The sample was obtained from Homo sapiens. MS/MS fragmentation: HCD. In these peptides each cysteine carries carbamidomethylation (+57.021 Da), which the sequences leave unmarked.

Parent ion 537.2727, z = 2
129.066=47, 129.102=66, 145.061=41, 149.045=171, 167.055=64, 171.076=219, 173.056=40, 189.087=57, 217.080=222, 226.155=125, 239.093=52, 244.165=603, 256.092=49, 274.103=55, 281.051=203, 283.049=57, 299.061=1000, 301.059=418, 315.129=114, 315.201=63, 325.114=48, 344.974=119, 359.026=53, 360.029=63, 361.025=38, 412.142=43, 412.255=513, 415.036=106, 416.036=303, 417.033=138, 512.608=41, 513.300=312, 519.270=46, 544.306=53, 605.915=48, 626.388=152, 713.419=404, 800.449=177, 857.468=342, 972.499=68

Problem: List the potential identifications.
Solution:
  TN[+0.9840]GSSITPAPK 0.90

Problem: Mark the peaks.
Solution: 244.165 y2 | 315.201 y3 | 412.255 y4 | 513.300 y5 | 626.388 y6 | 713.419 y7 | 800.449 y8 | 857.468 y9 | 972.499 y10 | 217.080 b2 | 274.103 b3 | 129.102 y1-H2O | 226.155 y2-H2O | 256.092 b3-H2O | 189.087 a2 | 145.061 int GS | 173.056 int N[+0.9840]G

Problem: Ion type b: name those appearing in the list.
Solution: b2 and b3.